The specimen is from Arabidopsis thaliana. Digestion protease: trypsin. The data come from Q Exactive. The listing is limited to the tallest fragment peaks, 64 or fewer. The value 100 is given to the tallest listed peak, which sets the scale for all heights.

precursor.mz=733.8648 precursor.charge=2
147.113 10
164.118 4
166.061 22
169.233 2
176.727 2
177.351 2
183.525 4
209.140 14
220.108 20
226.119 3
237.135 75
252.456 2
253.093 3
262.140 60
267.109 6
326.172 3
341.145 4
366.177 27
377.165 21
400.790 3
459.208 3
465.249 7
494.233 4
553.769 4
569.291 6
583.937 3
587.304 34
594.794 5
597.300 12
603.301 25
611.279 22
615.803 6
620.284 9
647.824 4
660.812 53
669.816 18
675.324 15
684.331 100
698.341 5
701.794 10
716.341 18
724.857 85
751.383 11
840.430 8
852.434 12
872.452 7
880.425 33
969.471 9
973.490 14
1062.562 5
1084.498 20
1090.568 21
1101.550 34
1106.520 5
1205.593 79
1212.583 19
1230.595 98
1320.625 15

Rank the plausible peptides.
VHEQTREPLDDK
Probability correct: 99%

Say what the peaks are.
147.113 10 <y1>
164.118 4 <unassigned>
166.061 22 <unassigned>
169.233 2 <unassigned>
176.727 2 <unassigned>
177.351 2 <unassigned>
183.525 4 <unassigned>
209.140 14 <a2>
220.108 20 <unassigned>
226.119 3 <unassigned>
237.135 75 <b2>
252.456 2 <unassigned>
253.093 3 <unassigned>
262.140 60 <y2>
267.109 6 <internal HE>
326.172 3 <internal PLD>
341.145 4 <unassigned>
366.177 27 <b3>
377.165 21 <y3>
400.790 3 <unassigned>
459.208 3 <unassigned>
465.249 7 <unassigned>
494.233 4 <b4>
553.769 4 <unassigned>
569.291 6 <y5-18>
583.937 3 <unassigned>
587.304 34 <y5>
594.794 5 <b10-17^2>
597.300 12 <unassigned>
603.301 25 <b10^2>
611.279 22 <unassigned>
615.803 6 <y10^2>
620.284 9 <unassigned>
647.824 4 <unassigned>
660.812 53 <b11^2>
669.816 18 <unassigned>
675.324 15 <y11-18^2>
684.331 100 <y11^2>
698.341 5 <y6-18>
701.794 10 <unassigned>
716.341 18 <y6>
724.857 85 <precursor-18^2>
751.383 11 <b6>
840.430 8 <unassigned>
852.434 12 <a7>
872.452 7 <y7>
880.425 33 <b7>
969.471 9 <unassigned>
973.490 14 <y8>
1062.562 5 <a9>
1084.498 20 <unassigned>
1090.568 21 <b9>
1101.550 34 <y9>
1106.520 5 <unassigned>
1205.593 79 <b10>
1212.583 19 <y10-18>
1230.595 98 <y10>
1320.625 15 <b11>

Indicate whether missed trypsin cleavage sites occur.
Cleavage was missed after R6, for a total of 1.

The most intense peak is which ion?
The identity of the m/z 684.331 peak is y11^2: the last 11 residues (HEQTREPLDDK), charge 2+.

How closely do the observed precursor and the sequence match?
A theoretical m/z of 733.8653 puts the error at -0.7 ppm.

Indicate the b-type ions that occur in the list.
b2, b3, b4, b6, b7, b9, b10 and b11.